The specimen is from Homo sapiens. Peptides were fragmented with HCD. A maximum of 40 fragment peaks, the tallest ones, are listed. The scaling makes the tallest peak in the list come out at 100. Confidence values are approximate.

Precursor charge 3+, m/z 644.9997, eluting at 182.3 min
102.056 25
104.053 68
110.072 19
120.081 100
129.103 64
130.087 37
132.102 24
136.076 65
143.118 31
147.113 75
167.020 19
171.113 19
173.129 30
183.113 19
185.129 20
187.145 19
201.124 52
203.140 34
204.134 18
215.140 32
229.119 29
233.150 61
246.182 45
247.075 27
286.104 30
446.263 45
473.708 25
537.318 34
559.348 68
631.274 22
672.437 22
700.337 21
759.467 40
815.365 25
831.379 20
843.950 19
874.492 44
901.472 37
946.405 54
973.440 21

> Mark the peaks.
147.113 is y1; 246.182 is y2; 446.263 is y4; 559.348 is y5; 672.437 is y6; 759.467 is y7; 874.492 is y8; 843.950 is y15 2+; 901.472 is y16 2+; 247.075 is b2; 831.379 is b7; 946.405 is b8; 473.708 is b8 2+; 631.274 is b11 2+; 129.103 is y1-H2O; 130.087 is y1-NH3; 173.129 is SI-CO internal; 183.113 is SI-H2O internal; 185.129 is IA internal; 201.124 is SI internal; 229.119 is LD internal; 102.056 is immonium E; 104.053 is immonium M

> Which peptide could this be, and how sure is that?
MDNSRNLDLDSIIAEVK (confident, 99%)

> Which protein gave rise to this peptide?
Keratin, type II cytoskeletal 2 epidermal (KRT2, P35908), residues 337 to 353.

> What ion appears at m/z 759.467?
Ion y7 is the peak at m/z 759.467: the last 7 residues (SIIAEVK), charge 1+.

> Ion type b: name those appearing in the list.
b2, b7, b8 and b11.

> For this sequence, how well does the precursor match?
The expected m/z is 644.9947, making the error +7.8 ppm.